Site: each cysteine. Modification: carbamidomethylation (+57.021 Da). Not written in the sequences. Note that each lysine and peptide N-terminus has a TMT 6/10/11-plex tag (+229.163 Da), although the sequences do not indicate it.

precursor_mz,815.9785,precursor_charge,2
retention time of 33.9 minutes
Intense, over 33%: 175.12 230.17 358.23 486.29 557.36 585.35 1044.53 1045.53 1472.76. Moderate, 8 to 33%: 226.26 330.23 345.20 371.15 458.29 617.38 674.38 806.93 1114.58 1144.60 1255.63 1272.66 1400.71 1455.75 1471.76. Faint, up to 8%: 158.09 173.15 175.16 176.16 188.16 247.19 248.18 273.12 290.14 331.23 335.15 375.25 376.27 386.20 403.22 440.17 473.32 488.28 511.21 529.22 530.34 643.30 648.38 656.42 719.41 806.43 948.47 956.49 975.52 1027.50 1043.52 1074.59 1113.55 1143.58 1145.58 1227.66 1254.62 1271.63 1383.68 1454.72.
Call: DLVVQQAGTNK
ID confidence: 90%
Elemental formula: C65[13C]8H125N17[15N]2O22
Monoisotopic mass: 1629.9456 Da
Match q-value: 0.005
Species: Homo sapiens
Neutral mass: 1629.942 Da
Residues whose order the peaks leave open: G8-N10
Peak annotations:
230.17 → intact tag
345.20 → b1+
376.27 → y1+
458.29 → b2+
488.28 → y7++
557.36 → b3+
648.38 → y4+
656.42 → b4+
719.41 → y5+

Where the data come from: Sample source (organism): Homo sapiens. Sample conditions: strain: SaOS-2; material: osteosarcoma cells; tmt mix: MST4 overexpression and empty vector control, three replicates each. Digestion enzyme: trypsin. Fragmentation was carried out by HCD, with Orbitrap Fusion as the instrument.